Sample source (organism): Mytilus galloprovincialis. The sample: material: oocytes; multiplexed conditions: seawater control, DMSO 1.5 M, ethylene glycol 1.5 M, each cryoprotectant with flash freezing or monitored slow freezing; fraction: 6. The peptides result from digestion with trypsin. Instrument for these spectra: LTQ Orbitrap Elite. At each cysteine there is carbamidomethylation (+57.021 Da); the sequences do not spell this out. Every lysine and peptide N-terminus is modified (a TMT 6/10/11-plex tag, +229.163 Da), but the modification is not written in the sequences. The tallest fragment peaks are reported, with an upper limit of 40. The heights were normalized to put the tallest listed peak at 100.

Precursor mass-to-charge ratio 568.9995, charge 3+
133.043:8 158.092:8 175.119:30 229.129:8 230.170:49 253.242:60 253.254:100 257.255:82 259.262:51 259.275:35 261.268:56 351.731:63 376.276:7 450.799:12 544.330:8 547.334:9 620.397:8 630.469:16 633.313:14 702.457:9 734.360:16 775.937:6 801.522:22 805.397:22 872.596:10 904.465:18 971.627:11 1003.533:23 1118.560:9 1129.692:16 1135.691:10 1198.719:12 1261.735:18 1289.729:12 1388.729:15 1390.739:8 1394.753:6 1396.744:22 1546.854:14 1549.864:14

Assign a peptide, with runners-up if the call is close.
KDVVATGCAVAR, high

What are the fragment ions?
133.043 -> immonium C(cam), 158.092 -> y(1)-NH3, 175.119 -> y(1), 229.129 -> y(2)-NH3, 230.170 -> tag ion, 351.731 -> b(2)²⁺, 450.799 -> b(4)²⁺, 633.313 -> y(6), 702.457 -> b(2), 734.360 -> y(7), 801.522 -> b(3), 805.397 -> y(8), 904.465 -> y(9), 971.627 -> b(5), 1003.533 -> y(10), 1118.560 -> y(11), 1129.692 -> b(7), 1261.735 -> a(8), 1289.729 -> b(8)

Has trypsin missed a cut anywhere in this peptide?
Missed cleavages: 1; C-terminal to K1.